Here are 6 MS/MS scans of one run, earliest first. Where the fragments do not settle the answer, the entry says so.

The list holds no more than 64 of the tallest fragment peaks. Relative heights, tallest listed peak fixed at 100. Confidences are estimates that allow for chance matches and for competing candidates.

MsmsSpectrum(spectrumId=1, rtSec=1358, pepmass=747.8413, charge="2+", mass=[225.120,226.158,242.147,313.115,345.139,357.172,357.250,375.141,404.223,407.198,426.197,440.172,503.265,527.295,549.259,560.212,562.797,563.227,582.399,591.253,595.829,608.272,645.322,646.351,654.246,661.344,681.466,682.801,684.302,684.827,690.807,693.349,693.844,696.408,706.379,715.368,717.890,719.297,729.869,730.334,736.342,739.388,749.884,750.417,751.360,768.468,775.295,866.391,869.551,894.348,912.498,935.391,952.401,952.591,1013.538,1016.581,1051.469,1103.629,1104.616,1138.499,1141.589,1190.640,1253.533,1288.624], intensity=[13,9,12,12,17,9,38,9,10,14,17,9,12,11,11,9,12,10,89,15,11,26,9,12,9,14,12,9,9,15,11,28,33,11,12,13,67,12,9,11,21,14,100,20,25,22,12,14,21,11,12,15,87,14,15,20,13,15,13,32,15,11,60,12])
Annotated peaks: 225.120 (b2-17), 242.147 (b2), 345.139 (internal-SEQ), 357.172 (b3), 407.198 (y3), 426.197 (b4-18), 591.253 (y5-17), 608.272 (y5), 719.297 (y6-17), 736.342 (y6), 935.391 (y8-17), 952.401 (y8), 1051.469 (y9), 1138.499 (y10), 1253.533 (y11)
Likeliest peptide: LQDSVSEQSNMEK
Match probability: 99%
Other candidates: none
Formula: C59H99N17O26S
Another precursor seems to contribute: DSTSSM(+15.99)TSVPKPLK (2+), giving 357.250 (y3), 582.399 (y5), 681.466 (y6), 1016.581 (y9), 1190.640 (y11)

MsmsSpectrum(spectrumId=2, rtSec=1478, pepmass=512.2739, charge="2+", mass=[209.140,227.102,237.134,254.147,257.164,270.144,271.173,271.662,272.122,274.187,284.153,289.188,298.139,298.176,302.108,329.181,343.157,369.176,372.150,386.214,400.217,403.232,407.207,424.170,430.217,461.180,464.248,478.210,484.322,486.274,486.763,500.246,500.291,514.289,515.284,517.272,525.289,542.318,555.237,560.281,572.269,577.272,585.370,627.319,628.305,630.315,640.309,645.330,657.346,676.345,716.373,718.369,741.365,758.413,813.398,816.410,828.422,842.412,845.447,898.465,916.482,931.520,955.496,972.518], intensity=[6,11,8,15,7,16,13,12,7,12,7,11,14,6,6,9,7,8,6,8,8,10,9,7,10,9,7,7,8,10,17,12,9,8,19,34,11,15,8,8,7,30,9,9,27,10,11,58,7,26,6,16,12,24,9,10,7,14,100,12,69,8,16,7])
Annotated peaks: 407.207 (y7^2), 461.180 (y4-17), 478.210 (y4), 577.272 (y5), 676.345 (y6), 813.398 (y7)
Likeliest peptide: LPHVVMGDR
Match probability: 90%
Other candidates: none
Formula: C44H74N14O12S

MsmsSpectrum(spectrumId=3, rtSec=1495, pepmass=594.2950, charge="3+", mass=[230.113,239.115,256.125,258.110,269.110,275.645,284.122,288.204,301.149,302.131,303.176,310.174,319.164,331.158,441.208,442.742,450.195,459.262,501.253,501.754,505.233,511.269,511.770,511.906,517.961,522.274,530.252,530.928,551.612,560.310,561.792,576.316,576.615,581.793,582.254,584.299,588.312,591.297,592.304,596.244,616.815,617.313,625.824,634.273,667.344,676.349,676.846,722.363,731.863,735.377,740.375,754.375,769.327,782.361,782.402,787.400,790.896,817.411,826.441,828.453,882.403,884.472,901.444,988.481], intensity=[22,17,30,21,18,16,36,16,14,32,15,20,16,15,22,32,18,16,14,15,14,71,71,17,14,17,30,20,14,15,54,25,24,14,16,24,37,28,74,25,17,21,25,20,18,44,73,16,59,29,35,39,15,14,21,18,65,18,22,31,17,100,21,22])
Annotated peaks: 284.122 (b3-18), 301.149 (internal-ATQ), 302.131 (b3), 331.158 (internal-TQT), 442.742 (y8^2), 511.269 (y9^2), 511.770 (y9^2 isotope), 561.792 (y10^2), 576.316 (y5-17), 616.815 (y11-18^2), 617.313 (y11-17^2), 625.824 (y11^2), 667.344 (y12-18^2), 676.349 (y12^2), 731.863 (y13-17^2), 740.375 (y13^2), 790.896 (y14^2), 817.411 (y15-18^2), 884.472 (y8)
Likeliest peptide: (+42.01)-SATQTQTHGPHSLAFR
Match probability: 90%
Other candidates: none
Formula: C76H117N25O25

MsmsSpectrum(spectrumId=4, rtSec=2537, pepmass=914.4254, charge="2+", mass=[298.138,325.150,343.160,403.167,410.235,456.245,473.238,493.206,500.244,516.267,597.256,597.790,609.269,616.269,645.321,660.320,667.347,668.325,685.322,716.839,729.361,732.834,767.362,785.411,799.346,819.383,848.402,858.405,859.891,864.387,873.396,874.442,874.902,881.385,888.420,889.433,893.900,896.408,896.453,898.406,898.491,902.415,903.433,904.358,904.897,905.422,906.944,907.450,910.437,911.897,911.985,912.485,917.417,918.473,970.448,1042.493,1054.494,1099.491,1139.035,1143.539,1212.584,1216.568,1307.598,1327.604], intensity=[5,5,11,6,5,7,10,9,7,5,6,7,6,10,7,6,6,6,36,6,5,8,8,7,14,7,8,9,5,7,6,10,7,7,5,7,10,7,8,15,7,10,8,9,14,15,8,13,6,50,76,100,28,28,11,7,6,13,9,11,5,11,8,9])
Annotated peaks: 473.238 (y3), 597.790 (y10-18^2), 616.269 (b5), 685.322 (y5), 729.361 (b6), 732.834 (y12^2), 858.405 (b7), 905.422 (precursor-18^2), 970.448 (y8), 1099.491 (y9), 1143.539 (b10), 1212.584 (y10), 1327.604 (y11)
Likeliest peptide: VTYHDIEAVDPDYYK
Match probability: 99%
Other candidates: none
Formula: C84H118N18O28

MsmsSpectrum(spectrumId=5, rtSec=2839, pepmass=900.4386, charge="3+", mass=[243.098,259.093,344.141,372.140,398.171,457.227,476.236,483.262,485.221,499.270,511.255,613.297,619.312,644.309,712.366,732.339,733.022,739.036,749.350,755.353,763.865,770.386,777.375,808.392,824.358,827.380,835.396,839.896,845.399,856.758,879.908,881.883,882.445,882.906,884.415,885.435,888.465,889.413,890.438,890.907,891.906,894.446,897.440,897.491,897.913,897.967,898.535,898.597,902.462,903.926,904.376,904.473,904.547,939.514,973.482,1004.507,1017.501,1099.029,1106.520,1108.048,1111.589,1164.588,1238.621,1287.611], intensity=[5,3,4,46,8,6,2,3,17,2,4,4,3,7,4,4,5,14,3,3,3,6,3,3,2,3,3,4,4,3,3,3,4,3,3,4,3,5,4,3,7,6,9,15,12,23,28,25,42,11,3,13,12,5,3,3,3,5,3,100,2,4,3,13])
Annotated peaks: 243.098 (b2), 344.141 (a3), 372.140 (b3), 457.227 (a4), 485.221 (b4), 770.386 (y13^2), 885.435 (y15-18^2), 894.446 (y15^2), 973.482 (y17^2), 1108.048 (y20^2), 1164.588 (y21^2)
Likeliest peptide: (+42.01)-AEEIPATASFTPYVHSQTLTSHNR
Match probability: 90%
Other candidates: none
Formula: C118H179N33O40

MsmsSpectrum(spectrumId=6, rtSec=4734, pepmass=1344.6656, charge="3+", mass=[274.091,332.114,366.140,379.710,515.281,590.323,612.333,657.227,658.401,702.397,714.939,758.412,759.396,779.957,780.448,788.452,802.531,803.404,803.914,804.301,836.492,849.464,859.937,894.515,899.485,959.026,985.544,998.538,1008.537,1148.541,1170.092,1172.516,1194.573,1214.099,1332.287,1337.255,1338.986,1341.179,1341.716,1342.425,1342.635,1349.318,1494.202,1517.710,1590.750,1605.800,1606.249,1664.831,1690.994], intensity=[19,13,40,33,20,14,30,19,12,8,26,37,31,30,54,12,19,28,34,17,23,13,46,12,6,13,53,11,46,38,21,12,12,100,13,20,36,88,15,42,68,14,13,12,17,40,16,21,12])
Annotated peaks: 379.710 (y7^2), 612.333 (b6), 758.412 (y7), 803.404 (y15^2), 859.937 (y16^2), 985.544 (b9), 1194.573 (y11), 1338.986 (precursor-17^3), 1605.800 (y15)
Likeliest peptide: EAINALPLYPNEQIMWDESVIPSINYSGEGC(+57.02)LALPK
Match probability: 60%
Other candidates: none

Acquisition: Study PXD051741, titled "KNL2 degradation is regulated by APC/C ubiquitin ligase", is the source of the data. Source organism: Arabidopsis thaliana. Sample details: extract: IgG bead affinity purification, in-gel tryptic digest. The proteins were cleaved with trypsin. Instrument used: maXis.